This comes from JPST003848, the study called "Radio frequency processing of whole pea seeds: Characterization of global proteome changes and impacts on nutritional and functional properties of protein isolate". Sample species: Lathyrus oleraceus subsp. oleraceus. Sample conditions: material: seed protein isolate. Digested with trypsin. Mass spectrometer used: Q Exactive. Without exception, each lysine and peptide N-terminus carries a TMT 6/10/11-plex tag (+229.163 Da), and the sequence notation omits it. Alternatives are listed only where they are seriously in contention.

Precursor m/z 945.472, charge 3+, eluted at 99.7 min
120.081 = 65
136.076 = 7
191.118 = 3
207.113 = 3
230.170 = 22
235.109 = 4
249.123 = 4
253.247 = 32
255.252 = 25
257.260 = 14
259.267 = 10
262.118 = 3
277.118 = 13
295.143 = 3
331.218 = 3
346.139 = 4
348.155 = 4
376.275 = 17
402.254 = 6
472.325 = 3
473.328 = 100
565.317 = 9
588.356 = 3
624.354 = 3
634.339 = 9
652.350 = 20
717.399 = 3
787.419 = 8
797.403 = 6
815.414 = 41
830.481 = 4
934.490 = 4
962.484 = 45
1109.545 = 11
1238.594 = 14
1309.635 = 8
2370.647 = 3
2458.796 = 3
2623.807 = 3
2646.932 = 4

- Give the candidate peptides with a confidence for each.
  * TAYSYFFEAFESFNALEDPK 0.99

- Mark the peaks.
  F immonium	120.081
Y immonium	136.076
int. AY-28	207.113
whole tag	230.170
int. AY	235.109
int. FE-28	249.123
int. FN	262.118
int. FE	277.118
int. FF	295.143
b1	331.218
int. FEA	348.155
y1	376.275
b2	402.254
y2	473.328
b3	565.317
y3	588.356
a4	624.354
b4-18	634.339
b4	652.350
y4	717.399
a5	787.419
b5-18	797.403
b5	815.414
y5	830.481
a6	934.490
b6	962.484
b7	1109.545
b8	1238.594
b9	1309.635